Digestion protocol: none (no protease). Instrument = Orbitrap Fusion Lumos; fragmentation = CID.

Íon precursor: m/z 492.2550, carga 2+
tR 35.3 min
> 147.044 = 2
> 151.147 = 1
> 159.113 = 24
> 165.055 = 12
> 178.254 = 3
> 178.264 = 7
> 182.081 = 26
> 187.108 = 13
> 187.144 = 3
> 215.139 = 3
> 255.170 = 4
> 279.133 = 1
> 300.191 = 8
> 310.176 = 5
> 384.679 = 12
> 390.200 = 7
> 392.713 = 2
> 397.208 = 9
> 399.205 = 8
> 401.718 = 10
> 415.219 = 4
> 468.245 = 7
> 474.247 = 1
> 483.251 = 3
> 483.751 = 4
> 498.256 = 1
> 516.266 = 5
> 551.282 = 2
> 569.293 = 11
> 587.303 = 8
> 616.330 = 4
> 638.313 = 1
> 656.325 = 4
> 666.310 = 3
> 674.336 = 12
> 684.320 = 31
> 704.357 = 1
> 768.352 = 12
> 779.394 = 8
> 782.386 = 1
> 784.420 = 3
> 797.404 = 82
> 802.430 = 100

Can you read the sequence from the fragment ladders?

Precursor m/z = 492.2550, charge = 2+, neutral mass = 982.495 Da.

y series, C-terminal end first, starting from the mass of water plus a proton (19.018):
y1 182.081: +163.063 = Y
y2 310.176: +128.095 = K
y3 397.208: +87.032 = S
y4 468.245: +71.037 = A
y5 569.293: +101.048 = T
y6 684.320: +115.027 = D
y7 797.404: +113.084 = L/I
Gap between the last y ion and the whole peptide (MH+): 186.10 = a gap that could be W, or S + V

The b ladder begins at 1.007 (a proton) and is read from the N-terminus:
b2 187.108: +186.101 = a gap that could be S + V
b3 300.191: +113.083 = L/I
b4 415.219: +115.028 = D
b5 516.266: +101.047 = T
b6 587.303: +71.037 = A
b7 674.336: +87.033 = S
b8 802.430: +128.094 = K
Between the last b ion and the whole peptide (MH+ - H2O): 163.06 = Y

From these steps alone: [186.101 Da]LDTASKY. Leu and Ile weigh the same, so both are written L.

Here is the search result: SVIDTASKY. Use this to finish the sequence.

186.101: SV, 186.100 by calculation
Whole peptide: calculated 982.497 Da, measured 982.495.

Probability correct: 0.99
Annotation: 159.113 -> a2, 182.081 -> y1, 187.108 -> b2, 300.191 -> b3, 310.176 -> y2, 390.200 -> y7-H2O 2+, 392.713 -> b8-H2O 2+, 397.208 -> y3, 399.205 -> y7 2+, 401.718 -> b8 2+, 415.219 -> b4, 468.245 -> y4, 483.251 -> p-H2O 2+, 498.256 -> b5-H2O, 516.266 -> b5, 551.282 -> y5-H2O, 569.293 -> y5, 587.303 -> b6, 656.325 -> b7-H2O, 666.310 -> y6-H2O, 674.336 -> b7, 684.320 -> y6, 779.394 -> y7-H2O, 784.420 -> b8-H2O, 797.404 -> y7, 802.430 -> b8